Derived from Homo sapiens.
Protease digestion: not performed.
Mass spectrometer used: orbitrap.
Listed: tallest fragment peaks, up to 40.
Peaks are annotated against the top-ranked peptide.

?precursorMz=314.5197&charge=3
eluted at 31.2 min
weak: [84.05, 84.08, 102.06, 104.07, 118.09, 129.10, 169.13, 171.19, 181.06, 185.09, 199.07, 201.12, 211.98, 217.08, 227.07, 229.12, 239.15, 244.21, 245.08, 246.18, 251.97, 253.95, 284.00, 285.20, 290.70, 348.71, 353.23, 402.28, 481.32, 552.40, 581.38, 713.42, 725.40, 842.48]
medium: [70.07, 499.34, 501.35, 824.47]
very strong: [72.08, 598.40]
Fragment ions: 118.09 is y1 +V, 246.18 is y2 +K, 402.28 is y3 +R, 501.35 is y4 +V, 598.40 is y5 +P, 842.48 is y7 +ED, 229.12 is b2 +VE, 824.47 is b7, 581.38 is y5-NH3, 348.71 is y6-NH3^2, 201.12 is a2, 217.08 is internal-ED-CO, 227.07 is internal-ED-H2O, 245.08 is internal-ED, 285.20 is internal-RK, 353.23 is internal-PVR, 481.32 is internal-PVRK, 70.07 is immonium P, 72.08 is immonium V, 84.05 is immonium E-H2O, 84.08 is immonium K-NH3, 102.06 is immonium E
Possible peptides:
1. VEDPVRKV (confident)
Formula: C41H72N12O13
Monoisotopic mass: 940.5342 Da
Share of listed intensity explained: 80%
Protein: Eukaryotic translation initiation factor 3 subunit J (EIF3J, O75822)
Location: 21-28
Taxon: Homo sapiens
Observed mass: 940.537 Da
Order not shown by the fragments: none